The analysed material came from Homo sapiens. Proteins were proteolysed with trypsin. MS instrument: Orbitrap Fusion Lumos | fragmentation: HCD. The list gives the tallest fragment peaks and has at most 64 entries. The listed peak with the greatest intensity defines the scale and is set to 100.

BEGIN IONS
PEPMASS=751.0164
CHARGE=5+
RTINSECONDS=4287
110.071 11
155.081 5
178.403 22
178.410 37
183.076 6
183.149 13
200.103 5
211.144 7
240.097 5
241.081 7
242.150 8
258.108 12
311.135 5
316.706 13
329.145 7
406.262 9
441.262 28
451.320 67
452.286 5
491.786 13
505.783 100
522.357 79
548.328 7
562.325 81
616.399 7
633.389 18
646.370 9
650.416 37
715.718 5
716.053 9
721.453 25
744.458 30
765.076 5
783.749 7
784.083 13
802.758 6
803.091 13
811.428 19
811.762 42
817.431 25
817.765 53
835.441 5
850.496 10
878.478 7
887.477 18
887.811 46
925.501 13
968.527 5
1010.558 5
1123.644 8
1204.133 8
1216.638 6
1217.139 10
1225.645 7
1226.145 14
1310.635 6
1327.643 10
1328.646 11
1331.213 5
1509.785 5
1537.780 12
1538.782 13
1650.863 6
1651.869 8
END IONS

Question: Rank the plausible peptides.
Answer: [+304.2071]-TPLQHELPAWSERPPTFGTPLLQEAQAK[+304.2071] (prob. 99%)

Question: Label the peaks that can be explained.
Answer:
505.783 b6++
562.325 b7++
522.357 y2
451.320 y1
817.765 b19+++ iso1
887.811 b21+++ iso1
650.416 y3
744.458 b4
441.262 b5++
721.453 y4
817.431 b19+++
887.477 b21+++
633.389 y3-NH3
1226.145 b19++ iso1
784.083 b18+++ iso1
925.501 b13++
183.149 int. PL-CO
258.108 int. QE
110.071 H immonium
850.496 y5
1217.139 b19-NH3++
646.370 b9++
716.053 b16+++ iso1
406.262 b1
1123.644 b7
242.150 int. LQ
211.144 int. PL
616.399 b3
329.145 int. QEA
783.749 b18+++
1225.645 b19++
1216.638 b19-H2O++
1650.863 b27++
1010.558 b6
200.103 int. AQ
311.135 int. QEA-H2O
452.286 int. PLLQ
715.718 b16+++
240.097 int. QE-H2O

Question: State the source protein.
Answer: 5'-nucleotidase domain-containing protein 3 (NT5DC3, Q86UY8), residues 521 to 548.

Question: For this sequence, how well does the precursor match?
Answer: A theoretical m/z of 751.0151 puts the error at +1.8 ppm.

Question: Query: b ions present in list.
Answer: b1, b3, b4, b5, b6, b7, b9, b13, b16, b18, b19, b21 and b27.